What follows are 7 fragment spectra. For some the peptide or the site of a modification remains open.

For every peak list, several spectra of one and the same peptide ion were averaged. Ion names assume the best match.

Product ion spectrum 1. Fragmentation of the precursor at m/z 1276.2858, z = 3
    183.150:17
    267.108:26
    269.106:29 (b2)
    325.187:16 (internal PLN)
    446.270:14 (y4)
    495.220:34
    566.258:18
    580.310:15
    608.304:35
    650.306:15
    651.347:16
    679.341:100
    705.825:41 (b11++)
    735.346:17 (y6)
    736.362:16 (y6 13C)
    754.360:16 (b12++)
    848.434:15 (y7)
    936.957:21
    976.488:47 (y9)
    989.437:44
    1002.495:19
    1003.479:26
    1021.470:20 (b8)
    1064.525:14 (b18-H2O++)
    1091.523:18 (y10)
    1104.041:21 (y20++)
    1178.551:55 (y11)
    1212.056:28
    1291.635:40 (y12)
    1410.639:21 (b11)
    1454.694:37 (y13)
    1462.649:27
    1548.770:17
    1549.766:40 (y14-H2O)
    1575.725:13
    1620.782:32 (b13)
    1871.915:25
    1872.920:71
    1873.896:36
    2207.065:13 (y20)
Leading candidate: MHWQTHTVFNQPIPLNNSNLYLSDGALC(cam)EAVTR (0.90)
Calculated monoisotopic mass: 3825.8355 Da | Backbone bonds with an ion: 13 of 32 | Residues the ladder does not order: M1-H2, W3-V8, F9-Q11, P14-L20, G25-A26, C28-E29, A30-R33

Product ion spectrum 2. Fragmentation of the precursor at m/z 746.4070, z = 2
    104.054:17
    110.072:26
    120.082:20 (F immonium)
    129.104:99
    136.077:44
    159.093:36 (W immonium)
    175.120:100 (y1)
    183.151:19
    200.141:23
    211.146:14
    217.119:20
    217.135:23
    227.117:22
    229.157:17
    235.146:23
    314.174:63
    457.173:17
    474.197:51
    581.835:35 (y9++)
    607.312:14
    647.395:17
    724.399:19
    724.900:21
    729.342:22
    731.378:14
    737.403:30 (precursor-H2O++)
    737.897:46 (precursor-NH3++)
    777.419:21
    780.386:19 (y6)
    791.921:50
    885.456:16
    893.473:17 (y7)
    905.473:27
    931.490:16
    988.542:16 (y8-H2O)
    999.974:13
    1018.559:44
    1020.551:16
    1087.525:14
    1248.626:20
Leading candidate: LTDRILGFTWNR (0.90)
Calculated monoisotopic mass: 1490.7994 Da | Backbone bonds with an ion: 4 of 11 | Residues the ladder does not order: L1-D3, R4-I5, G7-N11

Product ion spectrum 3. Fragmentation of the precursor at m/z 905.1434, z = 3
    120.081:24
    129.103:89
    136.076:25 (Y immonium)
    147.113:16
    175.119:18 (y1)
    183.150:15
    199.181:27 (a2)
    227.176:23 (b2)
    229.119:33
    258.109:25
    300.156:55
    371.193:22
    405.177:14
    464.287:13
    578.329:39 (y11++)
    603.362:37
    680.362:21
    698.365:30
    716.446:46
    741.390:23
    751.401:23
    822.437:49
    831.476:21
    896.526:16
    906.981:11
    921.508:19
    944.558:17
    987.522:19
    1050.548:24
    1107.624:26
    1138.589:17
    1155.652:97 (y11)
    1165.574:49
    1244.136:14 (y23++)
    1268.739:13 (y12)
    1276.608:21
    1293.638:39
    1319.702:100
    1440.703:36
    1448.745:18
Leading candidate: LLVDNNNEGEYAIIPASVADKIAQR (0.60)

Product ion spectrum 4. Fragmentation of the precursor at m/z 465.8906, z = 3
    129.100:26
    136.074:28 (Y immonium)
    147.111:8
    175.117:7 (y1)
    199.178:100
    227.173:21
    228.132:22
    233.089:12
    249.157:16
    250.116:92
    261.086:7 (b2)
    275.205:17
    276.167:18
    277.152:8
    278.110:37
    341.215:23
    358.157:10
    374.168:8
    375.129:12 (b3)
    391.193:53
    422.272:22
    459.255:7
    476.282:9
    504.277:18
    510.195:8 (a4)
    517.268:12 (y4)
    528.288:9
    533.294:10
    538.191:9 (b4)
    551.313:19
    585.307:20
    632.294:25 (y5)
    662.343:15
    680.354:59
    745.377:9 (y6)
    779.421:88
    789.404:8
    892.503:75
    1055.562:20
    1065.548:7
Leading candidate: MENYLIDNLDR (0.90)
Calculated monoisotopic mass: 1394.6500 Da | Backbone bonds with an ion: 7 of 10 | Residues the ladder does not order: M1-E2, N8-D10

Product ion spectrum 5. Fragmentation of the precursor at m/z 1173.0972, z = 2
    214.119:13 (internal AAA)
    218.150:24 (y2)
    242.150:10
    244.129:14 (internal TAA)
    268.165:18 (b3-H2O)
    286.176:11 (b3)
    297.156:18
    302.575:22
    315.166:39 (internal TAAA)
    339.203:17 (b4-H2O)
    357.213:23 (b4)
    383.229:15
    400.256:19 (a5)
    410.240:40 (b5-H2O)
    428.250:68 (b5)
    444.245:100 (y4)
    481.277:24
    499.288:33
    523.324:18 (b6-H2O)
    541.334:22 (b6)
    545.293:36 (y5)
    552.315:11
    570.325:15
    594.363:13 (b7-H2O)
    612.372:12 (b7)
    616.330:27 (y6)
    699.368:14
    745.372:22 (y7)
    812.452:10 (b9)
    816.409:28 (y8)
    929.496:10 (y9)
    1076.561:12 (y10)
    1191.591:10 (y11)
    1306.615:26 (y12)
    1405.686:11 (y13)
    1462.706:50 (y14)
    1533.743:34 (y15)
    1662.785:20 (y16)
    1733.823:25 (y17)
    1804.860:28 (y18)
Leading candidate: LTAAAIAAEAGVDDFLAEATPEAK (0.99)
Calculated monoisotopic mass: 2344.1798 Da | Backbone bonds with an ion: 19 of 23 | Residues the ladder does not order: L1-A3, P21-E22, A23-K24

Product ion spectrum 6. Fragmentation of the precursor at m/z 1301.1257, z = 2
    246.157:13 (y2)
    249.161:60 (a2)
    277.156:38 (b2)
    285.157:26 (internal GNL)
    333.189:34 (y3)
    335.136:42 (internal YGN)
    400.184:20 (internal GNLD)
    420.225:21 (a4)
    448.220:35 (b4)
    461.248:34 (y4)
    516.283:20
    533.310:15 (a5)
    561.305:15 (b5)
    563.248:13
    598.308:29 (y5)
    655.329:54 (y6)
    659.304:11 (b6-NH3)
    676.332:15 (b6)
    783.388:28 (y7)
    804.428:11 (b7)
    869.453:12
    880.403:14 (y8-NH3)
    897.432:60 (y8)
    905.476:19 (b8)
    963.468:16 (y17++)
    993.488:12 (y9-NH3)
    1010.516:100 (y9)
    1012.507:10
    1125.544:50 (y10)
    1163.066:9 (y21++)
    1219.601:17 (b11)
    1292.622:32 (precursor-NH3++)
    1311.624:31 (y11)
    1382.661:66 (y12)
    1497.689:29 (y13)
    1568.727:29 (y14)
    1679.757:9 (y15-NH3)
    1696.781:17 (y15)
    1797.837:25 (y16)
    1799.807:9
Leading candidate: LYGNLDKTQADAWDINQGHQSAR (0.99)
Calculated monoisotopic mass: 2600.2368 Da | Backbone bonds with an ion: 19 of 22 | Residues the ladder does not order: L1-Y2, G3-N4, A22-R23

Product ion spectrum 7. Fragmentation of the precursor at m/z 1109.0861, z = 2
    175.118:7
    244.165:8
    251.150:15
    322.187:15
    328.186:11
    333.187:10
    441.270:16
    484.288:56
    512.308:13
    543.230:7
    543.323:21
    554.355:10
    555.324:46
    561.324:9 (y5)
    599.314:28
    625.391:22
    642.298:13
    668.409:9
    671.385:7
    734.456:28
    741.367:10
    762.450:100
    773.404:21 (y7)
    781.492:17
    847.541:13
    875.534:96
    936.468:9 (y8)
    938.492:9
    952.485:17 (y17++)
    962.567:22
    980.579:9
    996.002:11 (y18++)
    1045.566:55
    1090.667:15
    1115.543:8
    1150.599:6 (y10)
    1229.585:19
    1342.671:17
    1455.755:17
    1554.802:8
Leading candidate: LLSPEVANDKTLYPDAETIK (0.90)
Calculated monoisotopic mass: 2216.1576 Da | Backbone bonds with an ion: 6 of 19 | Residues the ladder does not order: P4-K10, T11-L12, P14-D15, A16-K20

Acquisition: Biological source: Escherichia coli. The peptide ions were fragmented by HCD.